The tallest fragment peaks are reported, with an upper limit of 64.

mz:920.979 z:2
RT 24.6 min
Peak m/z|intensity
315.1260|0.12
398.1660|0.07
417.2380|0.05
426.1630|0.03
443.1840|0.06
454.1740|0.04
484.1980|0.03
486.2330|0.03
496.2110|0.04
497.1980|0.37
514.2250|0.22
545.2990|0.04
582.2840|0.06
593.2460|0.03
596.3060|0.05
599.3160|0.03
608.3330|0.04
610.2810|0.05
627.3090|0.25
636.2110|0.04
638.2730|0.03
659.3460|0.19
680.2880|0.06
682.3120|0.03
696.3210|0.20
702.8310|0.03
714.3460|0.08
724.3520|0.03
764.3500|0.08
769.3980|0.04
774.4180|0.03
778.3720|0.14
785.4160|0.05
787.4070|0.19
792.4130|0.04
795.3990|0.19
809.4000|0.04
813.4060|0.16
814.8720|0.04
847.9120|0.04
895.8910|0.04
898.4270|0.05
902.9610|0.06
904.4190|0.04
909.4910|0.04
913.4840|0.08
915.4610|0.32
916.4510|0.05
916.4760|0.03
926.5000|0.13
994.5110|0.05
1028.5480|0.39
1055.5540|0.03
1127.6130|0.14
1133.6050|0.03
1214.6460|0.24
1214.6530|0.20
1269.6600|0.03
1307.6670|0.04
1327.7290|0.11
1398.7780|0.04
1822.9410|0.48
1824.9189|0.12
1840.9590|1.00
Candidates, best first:
#1 QADQAISVLQQNQELR (99%)
Calculated mass: 1839.9439 Da; Neutral mass: 1839.943 Da; Residues the ladder does not order: Q1-D3, E14-R16
Fragment assignments: 417.2380 is y3+, 545.2990 is y4+, 659.3460 is y5+, 787.4070 is y6+, 915.4610 is y7+, 1028.5480 is y8+, 1127.6130 is y9+, 1214.6460 is y10+, 1327.7290 is y11+, 1398.7780 is y12+, 315.1260 is b3+, 443.1840 is b4+, 514.2250 is b5+, 627.3090 is b6+, 714.3460 is b7+, 813.4060 is b8+, 926.5000 is b9+, 769.3980 is y6-H2O+, 898.4270 is y7-NH3+, 599.3160 is y10-NH3++, 426.1630 is b4-NH3+, 496.2110 is b5-H2O+, 497.1980 is b5-NH3+, 610.2810 is b6-NH3+, 696.3210 is b7-H2O+, 795.3990 is b8-H2O+, 486.2330 is a5+, 785.4160 is a8+, 1840.9590 is precursor+

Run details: In terms of species, the sample is from Nicotiana benthamiana. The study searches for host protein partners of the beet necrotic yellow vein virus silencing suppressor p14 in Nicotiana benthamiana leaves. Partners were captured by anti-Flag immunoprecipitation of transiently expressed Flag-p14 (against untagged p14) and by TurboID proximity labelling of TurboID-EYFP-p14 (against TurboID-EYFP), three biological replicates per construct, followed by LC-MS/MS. Sample details: material: leaf; treatment: TurboID-EYFP-p14 (bait); extract: streptavidin enrichment of biotinylated proteins; dose: 200 µM biotin; time: 40 h post-infiltration plus 6 h biotin; method: timsTOF Pro 2, DDA. Enzymatic digestion was performed using trypsin.